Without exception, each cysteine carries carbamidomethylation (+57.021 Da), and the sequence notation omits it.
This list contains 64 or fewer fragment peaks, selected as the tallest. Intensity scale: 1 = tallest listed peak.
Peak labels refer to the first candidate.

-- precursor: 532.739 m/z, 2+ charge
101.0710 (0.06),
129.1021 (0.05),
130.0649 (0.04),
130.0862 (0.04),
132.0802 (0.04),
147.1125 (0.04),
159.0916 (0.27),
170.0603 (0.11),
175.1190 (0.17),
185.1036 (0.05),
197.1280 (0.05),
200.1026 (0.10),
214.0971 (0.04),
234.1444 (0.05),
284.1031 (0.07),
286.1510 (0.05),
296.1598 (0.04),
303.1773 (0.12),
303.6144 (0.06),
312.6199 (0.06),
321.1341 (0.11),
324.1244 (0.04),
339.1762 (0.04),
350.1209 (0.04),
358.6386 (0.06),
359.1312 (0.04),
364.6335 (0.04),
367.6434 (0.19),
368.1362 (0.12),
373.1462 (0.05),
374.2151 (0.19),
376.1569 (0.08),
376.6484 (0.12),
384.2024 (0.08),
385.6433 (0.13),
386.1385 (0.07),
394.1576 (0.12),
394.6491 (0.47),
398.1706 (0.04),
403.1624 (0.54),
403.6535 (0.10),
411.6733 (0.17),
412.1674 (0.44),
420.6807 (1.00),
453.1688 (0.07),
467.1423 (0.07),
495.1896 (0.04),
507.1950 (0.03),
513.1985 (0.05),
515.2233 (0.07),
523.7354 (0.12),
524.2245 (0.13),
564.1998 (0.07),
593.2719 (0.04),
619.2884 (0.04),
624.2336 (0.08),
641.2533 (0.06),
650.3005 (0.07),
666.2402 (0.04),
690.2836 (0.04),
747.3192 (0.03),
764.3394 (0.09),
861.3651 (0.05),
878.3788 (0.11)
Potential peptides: unassigned
Precursor neutral mass: 1063.463 Da

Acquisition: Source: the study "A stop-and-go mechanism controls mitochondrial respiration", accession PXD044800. The material is from Saccharomyces cerevisiae. enzyme=trypsin. These spectra were measured on Orbitrap Exploris 480.